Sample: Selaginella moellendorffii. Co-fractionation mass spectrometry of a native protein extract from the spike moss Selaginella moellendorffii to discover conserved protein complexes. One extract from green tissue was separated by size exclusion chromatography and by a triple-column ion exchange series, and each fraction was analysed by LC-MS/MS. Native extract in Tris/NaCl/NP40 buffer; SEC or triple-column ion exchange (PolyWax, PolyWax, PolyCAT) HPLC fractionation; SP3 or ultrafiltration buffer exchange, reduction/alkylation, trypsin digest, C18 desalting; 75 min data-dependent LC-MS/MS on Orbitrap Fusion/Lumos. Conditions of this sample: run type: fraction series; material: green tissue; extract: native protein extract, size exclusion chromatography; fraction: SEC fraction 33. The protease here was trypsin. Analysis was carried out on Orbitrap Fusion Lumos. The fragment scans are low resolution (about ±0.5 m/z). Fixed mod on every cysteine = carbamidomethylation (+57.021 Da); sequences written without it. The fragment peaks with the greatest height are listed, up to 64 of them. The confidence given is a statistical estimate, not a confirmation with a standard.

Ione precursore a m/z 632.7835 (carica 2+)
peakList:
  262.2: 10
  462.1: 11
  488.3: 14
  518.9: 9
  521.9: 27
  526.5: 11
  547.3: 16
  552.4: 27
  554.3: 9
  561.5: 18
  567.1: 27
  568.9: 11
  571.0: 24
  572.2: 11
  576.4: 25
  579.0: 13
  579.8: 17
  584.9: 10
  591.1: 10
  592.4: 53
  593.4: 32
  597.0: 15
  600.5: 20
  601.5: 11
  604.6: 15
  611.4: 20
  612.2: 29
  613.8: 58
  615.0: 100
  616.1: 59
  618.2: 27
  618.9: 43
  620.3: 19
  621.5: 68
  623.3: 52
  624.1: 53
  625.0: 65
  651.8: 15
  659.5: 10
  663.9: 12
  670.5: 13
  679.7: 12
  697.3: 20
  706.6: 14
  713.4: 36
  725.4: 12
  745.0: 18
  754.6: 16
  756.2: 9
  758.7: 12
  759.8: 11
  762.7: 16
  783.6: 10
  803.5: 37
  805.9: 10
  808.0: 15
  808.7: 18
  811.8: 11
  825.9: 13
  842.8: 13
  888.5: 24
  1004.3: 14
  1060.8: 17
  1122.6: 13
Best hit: GM[Oxidation]QEGGQALDSR
Assignment confidence: 0.90
Next best: none close
Mods: oxidation on M2; Formula: C48H81N17O21S; Calculated mass: 1263.5514 Da; Matched intensity: 13%
Fragment ions: 262.2 = y2, 462.1 = b4, 561.5 = y5, 576.4 = b6, 604.6 = y11++, 624.1 = precursor-H2O++, 803.5 = y8, 888.5 = b9